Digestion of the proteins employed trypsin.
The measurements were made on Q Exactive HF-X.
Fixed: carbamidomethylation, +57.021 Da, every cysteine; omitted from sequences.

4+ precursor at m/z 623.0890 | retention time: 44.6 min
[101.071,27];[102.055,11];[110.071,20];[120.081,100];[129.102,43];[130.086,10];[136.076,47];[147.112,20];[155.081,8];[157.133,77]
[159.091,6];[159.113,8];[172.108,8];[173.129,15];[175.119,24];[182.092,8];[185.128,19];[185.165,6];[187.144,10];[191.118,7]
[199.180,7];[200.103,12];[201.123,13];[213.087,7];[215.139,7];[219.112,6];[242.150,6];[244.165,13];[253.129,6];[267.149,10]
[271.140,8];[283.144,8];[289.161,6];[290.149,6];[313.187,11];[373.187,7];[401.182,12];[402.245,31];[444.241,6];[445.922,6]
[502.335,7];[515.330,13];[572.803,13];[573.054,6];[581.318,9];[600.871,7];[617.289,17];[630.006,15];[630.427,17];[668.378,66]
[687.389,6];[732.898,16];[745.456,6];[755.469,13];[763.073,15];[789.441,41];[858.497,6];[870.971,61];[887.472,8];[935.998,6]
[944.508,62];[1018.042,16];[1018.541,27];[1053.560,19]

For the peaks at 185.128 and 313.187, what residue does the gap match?
Between the peaks lies a gap of 128.059, matching glutamine (Q), for which the residue mass is 128.059.

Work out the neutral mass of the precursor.
2488.327 Da, from (m/z − 1.00728) × 4.

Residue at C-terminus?
It is arginine (R).

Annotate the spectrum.
175.119 = y1 | 502.335 = y4 | 630.427 = y5 | 745.456 = y6 | 668.378 = y11^2+ | 445.922 = y11^3+ | 732.898 = y12^2+ | 789.441 = y13^2+ | 870.971 = y14^2+ | 944.508 = y15^2+ | 630.006 = y15^3+ | 1018.042 = y16^2+ | 1053.560 = y17^2+ | 185.128 = b2 | 313.187 = b3 | 935.998 = y15-17^2+ | 157.133 = a2 | 172.108 = int QA-28 | 187.144 = int IT-28 | 191.118 = int AF-28 | 200.103 = int QA | 215.139 = int IT | 219.112 = int AF | 242.150 = int IQ | 271.140 = int QAA | 290.149 = int AAF | 101.071 = imm Q | 102.055 = imm E | 110.071 = imm H | 120.081 = imm F | 136.076 = imm Y | 1018.541 = y16^2+ isotope

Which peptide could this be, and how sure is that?
AIQAAFFYLEPRHAEDKLITR, 0.99

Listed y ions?
y1, y4, y5, y6, y11, y12, y13, y14, y15, y16 and y17.

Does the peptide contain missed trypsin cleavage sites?
2: after R12 and K17.